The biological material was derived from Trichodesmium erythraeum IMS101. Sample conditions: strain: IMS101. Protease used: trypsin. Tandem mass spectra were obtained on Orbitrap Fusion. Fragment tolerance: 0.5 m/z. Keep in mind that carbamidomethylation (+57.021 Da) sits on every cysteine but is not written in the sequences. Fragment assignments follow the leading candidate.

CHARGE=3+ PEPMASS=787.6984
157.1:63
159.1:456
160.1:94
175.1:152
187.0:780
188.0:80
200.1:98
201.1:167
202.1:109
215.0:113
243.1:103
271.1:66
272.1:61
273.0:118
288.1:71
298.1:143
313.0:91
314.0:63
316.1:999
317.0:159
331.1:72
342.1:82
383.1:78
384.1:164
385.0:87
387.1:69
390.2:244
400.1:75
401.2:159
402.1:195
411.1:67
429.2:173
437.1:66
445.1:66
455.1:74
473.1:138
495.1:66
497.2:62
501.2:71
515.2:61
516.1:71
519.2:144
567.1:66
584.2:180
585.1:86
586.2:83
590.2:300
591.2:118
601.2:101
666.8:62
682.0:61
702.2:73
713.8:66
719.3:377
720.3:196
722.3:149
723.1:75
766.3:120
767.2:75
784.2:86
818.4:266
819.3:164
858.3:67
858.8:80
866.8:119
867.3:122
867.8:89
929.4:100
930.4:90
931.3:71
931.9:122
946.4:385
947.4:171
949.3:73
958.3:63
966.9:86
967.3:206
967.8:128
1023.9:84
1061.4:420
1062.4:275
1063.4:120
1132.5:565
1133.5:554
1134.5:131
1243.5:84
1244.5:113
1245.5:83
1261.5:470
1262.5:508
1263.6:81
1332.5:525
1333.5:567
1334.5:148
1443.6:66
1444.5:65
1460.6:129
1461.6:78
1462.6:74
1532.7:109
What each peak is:
ion	m/z
y1 +R	175.1
y3 +SK	390.2
y4 +E	519.2
y5 +A	590.2
y6 +E	719.3
y7 +V	818.4
y8 +Q	946.4
y9 +D	1061.4
y10 +A	1132.5
y11 +E	1261.5
y12 +A	1332.5
y12++	666.8
y13 +Q	1460.6
y14++ +A	766.3
y16++ +SN	867.3
y17++ +E	931.9
y18++ +A	967.3
y19++ +I	1023.9
b2 +DA	187.0
b3 +E	316.1
b4 +I	429.2
b4++	215.0
y1-H2O	157.1
y4-H2O	501.2
y6-NH3	702.2
y8-NH3	929.4
y11-H2O	1243.5
y11-NH3	1244.5
y13-NH3	1443.6
b3-H2O	298.1
b4-H2O	411.1
a2	159.1
a3	288.1
a4	401.2
a6	601.2
y5 M+1	591.2
y6 M+1	720.3
y7 M+1	819.3
y8 M+1	947.4
y9 M+1	1062.4
y11-NH3 M+1	1245.5
y13-NH3 M+1	1444.5
y13 M+1	1461.6
Best candidate: DAEIAESNAQAEADQVEAESKR
Probability correct: 99%
Chemical formula: C94H153N29O42 | Mass error: +0.2 ppm | Backbone bonds with an ion: 18 of 21 | Protein: Band 7 protein (Tery_0314, Q119N4) | Protein's organism: Trichodesmium erythraeum | Observed mass: 2360.073 Da | Order not fixed by the main ion series: D1-A2, S7-N8, S20-K21